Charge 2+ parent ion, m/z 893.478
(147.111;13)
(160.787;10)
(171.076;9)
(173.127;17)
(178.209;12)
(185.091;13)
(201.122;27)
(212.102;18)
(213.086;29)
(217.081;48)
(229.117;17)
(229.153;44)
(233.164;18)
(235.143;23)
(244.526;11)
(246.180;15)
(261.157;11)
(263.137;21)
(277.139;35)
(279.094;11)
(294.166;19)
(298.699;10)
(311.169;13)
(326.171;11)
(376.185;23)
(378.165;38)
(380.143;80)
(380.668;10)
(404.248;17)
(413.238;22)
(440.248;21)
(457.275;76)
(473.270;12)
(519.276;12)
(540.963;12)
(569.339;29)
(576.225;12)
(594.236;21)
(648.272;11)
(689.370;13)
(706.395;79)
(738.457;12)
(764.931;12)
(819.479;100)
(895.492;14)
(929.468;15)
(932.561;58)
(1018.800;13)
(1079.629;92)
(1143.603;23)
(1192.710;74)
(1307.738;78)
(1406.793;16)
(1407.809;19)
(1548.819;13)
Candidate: TDYVDLFLLHRPSPL, probability 99%
Mods: none | Elemental formula: C84H128N20O23 | Explained intensity: 65% | Cleavages seen: 11 of 14 | Organism: Flavobacterium johnsoniae | Order not shown by the fragments: T1-D2, P12-S13, P14-L15
Fragment annotation: 819.479 -> y7; 1079.629 -> y9; 380.143 -> b3; 706.395 -> y6; 1307.738 -> y11; 1192.710 -> y10; 932.561 -> y8; 217.081 -> b2; 229.153 -> y2; 378.165 -> internal-DYV; 569.339 -> y5; 201.122 -> internal-DL-CO; 235.143 -> internal-YV-CO; 376.185 -> internal-DLF; 413.238 -> y4; 594.236 -> b5; 263.137 -> internal-YV; 294.166 -> internal-HR; 233.164 -> internal-LF-CO; 229.117 -> internal-DL; 185.091 -> internal-PS; 689.370 -> y6-NH3; 576.225 -> b5-H2O; 261.157 -> internal-LF; 279.094 -> internal-DY

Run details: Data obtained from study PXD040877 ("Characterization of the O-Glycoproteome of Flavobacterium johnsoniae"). Derived from Flavobacterium johnsoniae UW101. Conditions of this sample: strain: UW101; material: soluble fraction; extract: SDS-PAGE gel bands, trypsin digest. Digestion was done with trypsin. Run on Orbitrap Fusion Lumos.